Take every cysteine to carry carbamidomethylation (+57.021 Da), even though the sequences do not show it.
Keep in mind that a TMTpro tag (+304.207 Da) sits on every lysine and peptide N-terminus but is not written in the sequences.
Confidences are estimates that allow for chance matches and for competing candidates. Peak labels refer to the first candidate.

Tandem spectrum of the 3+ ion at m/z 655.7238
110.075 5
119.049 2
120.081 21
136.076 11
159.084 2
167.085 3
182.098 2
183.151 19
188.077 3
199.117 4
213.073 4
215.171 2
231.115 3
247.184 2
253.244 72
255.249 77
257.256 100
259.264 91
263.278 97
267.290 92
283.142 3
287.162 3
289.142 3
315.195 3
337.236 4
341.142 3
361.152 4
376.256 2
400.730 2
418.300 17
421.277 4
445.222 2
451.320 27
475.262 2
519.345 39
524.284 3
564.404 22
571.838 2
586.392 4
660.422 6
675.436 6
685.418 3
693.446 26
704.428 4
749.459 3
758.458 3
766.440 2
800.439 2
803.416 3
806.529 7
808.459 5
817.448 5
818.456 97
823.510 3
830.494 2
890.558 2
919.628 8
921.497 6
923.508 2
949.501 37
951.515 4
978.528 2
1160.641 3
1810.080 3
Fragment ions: y(1) +K = 451.320 | y(2) +L = 564.404 | y(3) +E = 693.446 | y(4) +L = 806.529 | y(5) +L = 919.628 | b(1) +L = 418.300 | b(2) +T = 519.345 | b(5) +PSD = 818.456 | b(6) +M = 949.501 | y(3)-H2O = 675.436 | b(4)-H2O = 685.418 | b(5)-H2O = 800.439 | a(6) = 921.497
Top hit: LTPSDMPLLELK, probability 99%
Mods: only the fixed ones
Chemical formula: C77[13C]14H155N15[15N]4O25S
Bond coverage: 9 of 11
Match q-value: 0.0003
Precursor neutral mass: 1964.150 Da
Order not shown by the fragments: P3-D5

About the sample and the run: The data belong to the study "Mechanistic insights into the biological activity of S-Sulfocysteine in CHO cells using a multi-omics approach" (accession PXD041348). Taxonomy: Cricetulus griseus. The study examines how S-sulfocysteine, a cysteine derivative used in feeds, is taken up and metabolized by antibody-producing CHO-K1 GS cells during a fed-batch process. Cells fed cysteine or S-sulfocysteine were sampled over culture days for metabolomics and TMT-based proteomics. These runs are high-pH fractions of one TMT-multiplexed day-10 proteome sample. The sample: run type: fraction series; strain: CHO-K1 GS; material: cells; extract: tryptic peptides, high pH reversed-phase fraction; fraction: fraction 3. Enzyme: trypsin. Mass spectrometer used: timsTOF Pro.